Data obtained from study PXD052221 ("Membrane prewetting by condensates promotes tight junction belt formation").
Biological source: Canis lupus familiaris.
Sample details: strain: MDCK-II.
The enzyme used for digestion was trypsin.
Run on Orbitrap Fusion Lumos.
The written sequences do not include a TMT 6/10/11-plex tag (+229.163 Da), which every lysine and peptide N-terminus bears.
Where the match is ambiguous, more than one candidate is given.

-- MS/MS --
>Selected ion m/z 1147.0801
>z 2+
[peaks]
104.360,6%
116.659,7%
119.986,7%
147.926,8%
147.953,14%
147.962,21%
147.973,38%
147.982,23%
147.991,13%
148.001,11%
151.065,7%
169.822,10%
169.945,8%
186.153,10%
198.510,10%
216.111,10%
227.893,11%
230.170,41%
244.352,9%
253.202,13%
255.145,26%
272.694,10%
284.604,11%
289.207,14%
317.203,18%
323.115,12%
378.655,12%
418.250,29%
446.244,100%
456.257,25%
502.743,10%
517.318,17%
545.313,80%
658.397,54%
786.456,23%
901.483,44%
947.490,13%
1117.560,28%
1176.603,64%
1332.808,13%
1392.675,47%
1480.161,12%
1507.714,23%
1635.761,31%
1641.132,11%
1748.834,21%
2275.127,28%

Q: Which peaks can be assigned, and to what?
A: 456.26 -> y4, 947.49 -> y9, 1176.60 -> y11, 1392.68 -> y13, 1507.71 -> y14, 1635.76 -> y15, 1748.83 -> y16, 317.20 -> b1, 446.24 -> b2, 545.31 -> b3, 658.40 -> b4, 786.46 -> b5, 901.48 -> b6, 1117.56 -> b8, 255.15 -> y2-NH3, 289.21 -> a1, 418.25 -> a2, 517.32 -> a3, 230.17 -> intact tag

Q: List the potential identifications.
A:
1) SEVIQDTDTQSLFGSPSPR (99%)

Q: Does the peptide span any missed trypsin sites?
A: Missed sites: 0.